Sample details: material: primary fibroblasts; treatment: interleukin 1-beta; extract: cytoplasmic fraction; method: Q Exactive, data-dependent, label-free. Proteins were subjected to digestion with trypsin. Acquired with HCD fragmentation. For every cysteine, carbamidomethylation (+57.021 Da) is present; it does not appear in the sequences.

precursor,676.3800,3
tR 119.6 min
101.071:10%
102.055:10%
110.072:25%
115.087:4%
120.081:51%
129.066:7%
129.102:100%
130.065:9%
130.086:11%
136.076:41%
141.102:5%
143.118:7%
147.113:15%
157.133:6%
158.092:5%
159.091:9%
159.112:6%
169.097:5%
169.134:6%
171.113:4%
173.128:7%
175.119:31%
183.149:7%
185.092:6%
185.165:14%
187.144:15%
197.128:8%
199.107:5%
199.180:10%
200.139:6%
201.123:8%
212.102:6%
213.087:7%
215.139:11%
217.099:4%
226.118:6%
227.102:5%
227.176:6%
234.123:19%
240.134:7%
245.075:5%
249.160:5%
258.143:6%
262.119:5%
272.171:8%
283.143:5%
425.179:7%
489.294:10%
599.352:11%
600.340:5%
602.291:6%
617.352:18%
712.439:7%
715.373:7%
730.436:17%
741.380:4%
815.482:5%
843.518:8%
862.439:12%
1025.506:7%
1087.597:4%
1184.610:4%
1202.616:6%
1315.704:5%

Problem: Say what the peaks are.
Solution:
175.119 y_1 +R
489.294 y_3 +WK
617.352 y_4 +Q
730.436 y_5 +I
843.518 y_6 +L
1087.597 y_8 +DE
1202.616 y_9 +D
1315.704 y_10 +L
599.352 b_5
712.439 b_6 +I
1184.610 b_10
158.092 y_1-NH3
240.134 b_2-NH3
120.081 b_2-H2O^2
101.071 imm. Q
102.055 imm. E
159.091 imm. W

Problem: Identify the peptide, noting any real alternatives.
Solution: KQQTIILDDELIQWKR
How sure: 99%
Next best: -

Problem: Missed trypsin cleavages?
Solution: missed=2; after K1 and K15.

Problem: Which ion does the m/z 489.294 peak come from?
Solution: The peak at m/z 489.294 is y_3: the last 3 residues (WKR), charge 1+.